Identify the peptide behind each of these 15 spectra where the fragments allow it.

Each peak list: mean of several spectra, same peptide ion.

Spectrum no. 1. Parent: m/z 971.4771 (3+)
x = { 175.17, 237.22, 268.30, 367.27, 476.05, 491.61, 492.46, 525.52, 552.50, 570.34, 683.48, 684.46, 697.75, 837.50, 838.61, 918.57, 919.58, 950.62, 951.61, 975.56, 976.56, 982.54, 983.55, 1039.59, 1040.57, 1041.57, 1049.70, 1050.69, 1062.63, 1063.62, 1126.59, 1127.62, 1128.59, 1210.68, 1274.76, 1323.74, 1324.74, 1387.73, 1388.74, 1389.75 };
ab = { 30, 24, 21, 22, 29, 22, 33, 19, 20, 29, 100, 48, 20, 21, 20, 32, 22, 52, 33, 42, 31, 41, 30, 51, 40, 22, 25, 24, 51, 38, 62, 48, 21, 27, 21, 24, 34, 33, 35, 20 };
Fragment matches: 683.48 [b6], 1126.59 [y10], 950.62 [b9], 1039.59 [y9], 684.46 [b6 iso1], 1127.62 [y10 iso1], 982.54 [y8], 1040.57 [y9 iso1], 1388.74 [y12], 1324.74 [b13], 951.61 [b9 iso1], 175.17 [y1], 983.55 [y8 iso1], 476.05 [b9^2], 570.34 [b5], 1049.70 [b10], 237.22 [b2], 837.50 [b8], 552.50 [y4], 1389.75 [y12 iso1], 525.52 [b10^2]
Possible sequences:
* VHSM[+15.9949]VLPGLVSSTSIN[+0.9840]FSGPGEM[+15.9949]YTLR 99%

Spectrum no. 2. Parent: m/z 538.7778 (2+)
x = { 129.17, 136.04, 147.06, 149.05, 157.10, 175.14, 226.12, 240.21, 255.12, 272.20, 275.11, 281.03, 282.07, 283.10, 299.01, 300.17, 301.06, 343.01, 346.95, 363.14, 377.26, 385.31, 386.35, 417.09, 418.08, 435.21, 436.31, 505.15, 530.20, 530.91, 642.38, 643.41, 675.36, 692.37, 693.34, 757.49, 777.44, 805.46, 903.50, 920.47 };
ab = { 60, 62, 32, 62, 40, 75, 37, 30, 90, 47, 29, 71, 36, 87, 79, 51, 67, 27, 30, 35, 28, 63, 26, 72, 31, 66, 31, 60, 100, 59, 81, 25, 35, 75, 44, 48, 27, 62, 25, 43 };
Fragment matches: 642.38 [y6], 692.37 [b6], 175.14 [y1], 435.21 [b3], 385.31 [y3], 136.04 [imm(Y)], 805.46 [b7], 129.17 [a1], 757.49 [y7], 272.20 [y2], 693.34 [b6 iso1], 920.47 [y8], 157.10 [y1-H2O], 346.95 [b6^2], 777.44 [a7], 643.41 [y6 iso1], 903.50 [y8-NH3]
Possible sequences:
* RYDAGELPR 99%

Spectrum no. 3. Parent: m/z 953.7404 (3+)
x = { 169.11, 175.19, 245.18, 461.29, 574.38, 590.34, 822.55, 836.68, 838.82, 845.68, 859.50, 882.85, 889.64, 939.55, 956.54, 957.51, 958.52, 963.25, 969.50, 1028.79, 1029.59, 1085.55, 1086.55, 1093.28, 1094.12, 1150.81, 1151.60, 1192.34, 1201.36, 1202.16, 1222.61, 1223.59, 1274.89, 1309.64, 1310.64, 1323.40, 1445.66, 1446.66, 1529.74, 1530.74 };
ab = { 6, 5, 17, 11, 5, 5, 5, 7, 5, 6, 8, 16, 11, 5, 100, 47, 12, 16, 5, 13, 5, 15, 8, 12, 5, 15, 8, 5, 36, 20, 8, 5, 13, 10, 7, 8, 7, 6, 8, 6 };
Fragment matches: 956.54 [y7], 957.51 [y7 iso1], 1201.36 [y19^2], 963.25 [y15^2], 882.85 [y21^3], 1085.55 [y8], 1150.81 [y18^2], 1274.89 [y20^2], 1028.79 [y16^2], 1093.28 [y17^2], 889.64 [y14^2], 1309.64 [y10], 859.50 [y6], 1529.74 [y12], 1222.61 [y9], 1323.40 [y21^2], 1086.55 [y8 iso1], 1310.64 [y10 iso1], 1530.74 [y12 iso1], 939.55 [y7-NH3], 175.19 [y1], 838.82 [y13^2], 1223.59 [y9 iso1]
Possible sequences:
* VDPFTDEMFTFGYSHEPPYC[+57.0215]TYR 99%

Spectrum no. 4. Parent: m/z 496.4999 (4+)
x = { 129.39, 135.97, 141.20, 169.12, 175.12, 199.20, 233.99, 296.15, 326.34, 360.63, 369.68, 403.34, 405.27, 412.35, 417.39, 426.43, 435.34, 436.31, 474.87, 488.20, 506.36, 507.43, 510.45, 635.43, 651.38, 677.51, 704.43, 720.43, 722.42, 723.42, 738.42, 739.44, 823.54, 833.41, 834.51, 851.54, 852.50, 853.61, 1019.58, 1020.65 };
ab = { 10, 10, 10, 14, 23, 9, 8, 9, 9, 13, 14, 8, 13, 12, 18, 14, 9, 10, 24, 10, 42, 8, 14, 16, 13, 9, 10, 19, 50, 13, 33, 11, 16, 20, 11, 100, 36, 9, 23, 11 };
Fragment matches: 851.54 [b7 or y7], 722.42 [y6], 506.36 [y4], 738.42 [b6], 474.87 [b8^2], 175.12 [y1], 1019.58 [b9], 833.41 [y7-H2O or b7-H2O], 720.43 [b6-H2O], 635.43 [y5], 823.54 [a7], 510.45 [b9^2], 426.43 [b7^2 or y7^2], 369.68 [b6^2], 651.38 [b5], 723.42 [y6 iso1], 405.27 [y3], 1020.65 [b9 iso1], 704.43 [y6-H2O], 326.34 [b5^2], 507.43 [y4 iso1]
Possible sequences:
* RHLEDSLPALESETTER 99%

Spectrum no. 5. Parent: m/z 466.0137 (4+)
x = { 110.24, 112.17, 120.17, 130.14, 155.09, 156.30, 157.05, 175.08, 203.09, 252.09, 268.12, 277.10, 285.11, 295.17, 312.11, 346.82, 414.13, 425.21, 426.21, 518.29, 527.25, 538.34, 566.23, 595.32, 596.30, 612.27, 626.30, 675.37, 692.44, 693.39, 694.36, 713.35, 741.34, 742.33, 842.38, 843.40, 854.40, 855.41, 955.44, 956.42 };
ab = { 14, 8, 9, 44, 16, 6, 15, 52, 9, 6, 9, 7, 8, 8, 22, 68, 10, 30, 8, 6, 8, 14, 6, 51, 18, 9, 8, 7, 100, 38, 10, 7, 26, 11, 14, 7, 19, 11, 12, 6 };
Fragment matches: 692.44 [y6], 346.82 [y6^2], 175.08 [y1], 595.32 [y5], 693.39 [y6 iso1], 425.21 [y3], 312.11 [y2], 596.30 [y5 iso1], 157.05 [y1-H2O or y2^2], 538.34 [y4], 203.09 [b2], 120.17 [imm(F)], 295.17 [y2-NH3], 426.21 [y3 iso1], 675.37 [y6-NH3]
Possible sequences:
* TTDLVHFELLPGLLHR 90%

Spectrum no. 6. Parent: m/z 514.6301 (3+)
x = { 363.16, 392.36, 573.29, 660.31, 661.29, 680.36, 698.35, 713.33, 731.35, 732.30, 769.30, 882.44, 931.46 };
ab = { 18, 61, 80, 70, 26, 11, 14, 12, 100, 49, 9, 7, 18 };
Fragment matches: 731.35 [y7], 573.29 [y5], 660.31 [y6], 732.30 [y7 iso1], 661.29 [y6 iso1], 931.46 [y9], 363.16 [y3], 698.35 [b6], 713.33 [y7-H2O], 680.36 [b6-H2O], 882.44 [b8]
Possible sequences:
* RKPTQSIASPLSTR 90%

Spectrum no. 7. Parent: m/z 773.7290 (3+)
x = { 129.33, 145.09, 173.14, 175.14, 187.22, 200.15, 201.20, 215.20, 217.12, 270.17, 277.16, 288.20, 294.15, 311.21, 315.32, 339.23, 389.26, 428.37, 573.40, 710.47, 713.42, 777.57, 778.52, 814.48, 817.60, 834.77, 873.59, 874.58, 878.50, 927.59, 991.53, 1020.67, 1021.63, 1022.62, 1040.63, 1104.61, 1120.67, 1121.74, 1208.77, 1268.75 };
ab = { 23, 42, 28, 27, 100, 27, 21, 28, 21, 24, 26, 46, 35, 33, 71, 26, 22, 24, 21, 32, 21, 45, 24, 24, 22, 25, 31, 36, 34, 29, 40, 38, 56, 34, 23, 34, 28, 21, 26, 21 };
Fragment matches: 187.22 [a2], 315.32 [a3], 777.57 [y6], 991.53 [y8], 874.58 [a8], 878.50 [y7], 1104.61 [y9], 215.20 [b2], 778.52 [y6 iso1], 389.26 [y6^2]
Possible sequences:
* TLQAVFELEALLLTGHC[+57.0215]M[+15.9949]EK 90%

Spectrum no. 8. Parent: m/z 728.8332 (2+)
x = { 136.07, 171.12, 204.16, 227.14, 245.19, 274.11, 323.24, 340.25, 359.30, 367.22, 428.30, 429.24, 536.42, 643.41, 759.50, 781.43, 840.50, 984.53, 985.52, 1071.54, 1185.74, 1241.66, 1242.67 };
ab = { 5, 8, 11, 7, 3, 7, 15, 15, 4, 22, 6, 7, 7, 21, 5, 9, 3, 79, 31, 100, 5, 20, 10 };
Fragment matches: 1071.54 [y9], 984.53 [y8], 985.52 [y8 iso1], 367.22 [y3], 643.41 [y5], 1241.66 [y11], 204.16 [y2], 1242.67 [y11 iso1], 536.42 [y9^2], 136.07 [imm(Y)], 245.19 [a3]
Possible sequences:
* TNGISPEDFEYGK 99%

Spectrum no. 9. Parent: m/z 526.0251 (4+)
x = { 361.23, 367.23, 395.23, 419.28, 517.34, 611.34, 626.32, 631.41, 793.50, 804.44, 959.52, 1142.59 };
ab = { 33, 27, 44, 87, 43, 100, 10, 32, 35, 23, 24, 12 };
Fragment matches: 395.23 [b4], 517.34 [y5], 361.23 [y3], 631.41 [y7], 367.23 [a4 or b8-H2O^2], 959.52 [b10], 804.44 [y17^2 or b9-H2O], 1142.59 [y12]
Possible sequences:
* VASHVVASAHPVEGEGGVGSVR 90%

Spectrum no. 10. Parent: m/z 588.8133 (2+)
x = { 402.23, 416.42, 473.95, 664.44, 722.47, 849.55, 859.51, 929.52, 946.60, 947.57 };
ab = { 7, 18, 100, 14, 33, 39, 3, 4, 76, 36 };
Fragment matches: 473.95 [y9^2], 946.60 [y9], 849.55 [y8], 947.57 [y9 iso1], 416.42 [y8-H2O^2], 664.44 [y6], 929.52 [y9-NH3]
Possible sequences:
* VMPQGFGATIR 90%

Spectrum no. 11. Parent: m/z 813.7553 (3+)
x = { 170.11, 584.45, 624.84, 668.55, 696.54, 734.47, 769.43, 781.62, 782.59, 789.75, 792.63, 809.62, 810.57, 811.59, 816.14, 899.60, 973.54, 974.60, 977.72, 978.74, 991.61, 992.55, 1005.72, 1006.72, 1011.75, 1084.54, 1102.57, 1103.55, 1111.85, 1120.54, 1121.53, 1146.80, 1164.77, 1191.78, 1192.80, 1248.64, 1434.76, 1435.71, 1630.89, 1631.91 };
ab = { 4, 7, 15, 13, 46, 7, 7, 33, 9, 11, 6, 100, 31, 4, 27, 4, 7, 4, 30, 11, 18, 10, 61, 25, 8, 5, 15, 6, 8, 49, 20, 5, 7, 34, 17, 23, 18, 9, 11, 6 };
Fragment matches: 809.62 [b8], 1005.72 [b10], 1120.54 [y10], 696.54 [b7], 1191.78 [b11], 781.62 [a8], 810.57 [b8 iso1], 977.72 [a10], 816.14 [y14^2], 1006.72 [b10 iso1], 1248.64 [y11], 1121.53 [y10 iso1], 991.61 [y9], 1434.76 [y12], 1192.80 [b11 iso1], 1102.57 [y10-H2O or b20-H2O^2], 624.84 [y11^2], 668.55 [a7], 789.75 [b14^2], 1630.89 [y14], 992.55 [y9 iso1], 1435.71 [y12 iso1], 1011.75 [b18^2], 1111.85 [b20^2], 973.54 [y9-H2O], 1631.91 [y14 iso1], 792.63 [b8-NH3]
Possible sequences:
* RLAGQGILPVWKEEEGEEEAAK 90%

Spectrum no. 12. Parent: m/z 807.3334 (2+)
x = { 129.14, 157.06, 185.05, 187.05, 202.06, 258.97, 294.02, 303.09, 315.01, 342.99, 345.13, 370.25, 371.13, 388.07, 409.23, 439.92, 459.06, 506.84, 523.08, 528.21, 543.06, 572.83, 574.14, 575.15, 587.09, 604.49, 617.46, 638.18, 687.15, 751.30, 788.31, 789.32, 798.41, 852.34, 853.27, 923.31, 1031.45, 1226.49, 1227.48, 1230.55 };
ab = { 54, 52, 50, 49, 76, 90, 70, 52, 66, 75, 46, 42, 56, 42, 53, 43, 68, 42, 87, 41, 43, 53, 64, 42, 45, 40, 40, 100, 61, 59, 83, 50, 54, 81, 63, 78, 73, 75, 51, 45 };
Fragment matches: 638.18 [y5], 258.97 [b3], 523.08 [y4], 852.34 [y7], 923.31 [y8], 202.06 [b2], 1226.49 [y11], 294.02 [y2], 751.30 [y6], 798.41 [precursor-H2O^2], 129.14 [y1-H2O], 409.23 [y3], 1227.48 [y11 iso1], 185.05 [b2-NH3], 388.07 [b4]
Possible sequences:
* SNGESDTATLDNDM[+15.9949]K 99%

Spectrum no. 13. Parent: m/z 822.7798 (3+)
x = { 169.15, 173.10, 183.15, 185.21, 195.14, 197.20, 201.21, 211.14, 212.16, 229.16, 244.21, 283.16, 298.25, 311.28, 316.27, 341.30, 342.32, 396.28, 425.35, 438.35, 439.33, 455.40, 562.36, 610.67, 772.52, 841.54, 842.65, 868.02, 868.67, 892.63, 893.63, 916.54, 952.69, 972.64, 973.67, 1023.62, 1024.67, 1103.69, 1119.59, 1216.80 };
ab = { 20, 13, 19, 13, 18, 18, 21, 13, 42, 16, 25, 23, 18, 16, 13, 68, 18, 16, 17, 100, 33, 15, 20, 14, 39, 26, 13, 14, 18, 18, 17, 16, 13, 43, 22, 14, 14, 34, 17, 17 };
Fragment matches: 438.35 [y4-NH3], 341.30 [y3], 972.64 [y9], 439.33 [y4-NH3 iso1], 841.54 [y8], 244.21 [y2], 973.67 [y9 iso1], 1119.59 [y10], 455.40 [y4], 842.65 [y8 iso1], 952.69 [b10]
Possible sequences:
* VASIALSPNVPGQIFMGVMVNPPK 90%

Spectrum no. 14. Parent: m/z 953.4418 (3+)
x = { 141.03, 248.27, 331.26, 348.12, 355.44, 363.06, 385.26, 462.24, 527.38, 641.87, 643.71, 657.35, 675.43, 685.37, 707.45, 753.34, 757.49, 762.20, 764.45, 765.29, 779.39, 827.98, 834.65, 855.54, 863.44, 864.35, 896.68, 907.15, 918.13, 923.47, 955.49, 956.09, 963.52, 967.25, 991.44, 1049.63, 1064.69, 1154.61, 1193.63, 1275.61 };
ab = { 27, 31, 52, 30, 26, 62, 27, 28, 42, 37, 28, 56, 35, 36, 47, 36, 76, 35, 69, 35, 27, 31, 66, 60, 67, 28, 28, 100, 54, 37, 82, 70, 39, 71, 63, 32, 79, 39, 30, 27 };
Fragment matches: 907.15 [y20^2], 955.49 [y21^2], 764.45 [y8], 863.44 [y9], 991.44 [y22^2], 707.45 [y7], 765.29 [y8 iso1], 1049.63 [y11], 1193.63 [y13], 864.35 [y9 iso1], 896.68 [b19-H2O^2], 141.03 [b2-H2O]
Possible sequences:
* SAM[+15.9949]ETDINAPPPAPAGEGSSVVGPSSSSSR 90%

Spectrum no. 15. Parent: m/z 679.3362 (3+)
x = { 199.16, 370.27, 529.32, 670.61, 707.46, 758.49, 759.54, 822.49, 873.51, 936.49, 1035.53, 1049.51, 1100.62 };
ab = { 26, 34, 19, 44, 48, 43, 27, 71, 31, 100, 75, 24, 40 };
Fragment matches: 936.49 [y8], 822.49 [y7], 707.46 [y6], 1100.62 [b10]
Possible sequences:
* VLHGVC[+57.0215]TAVYNDNVM[+15.9949]SIK 60%

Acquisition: This sample is of Zea mays origin. Spectra were acquired by HCD fragmentation. Low-resolution MS/MS; allow 0.5 m/z on fragment masses.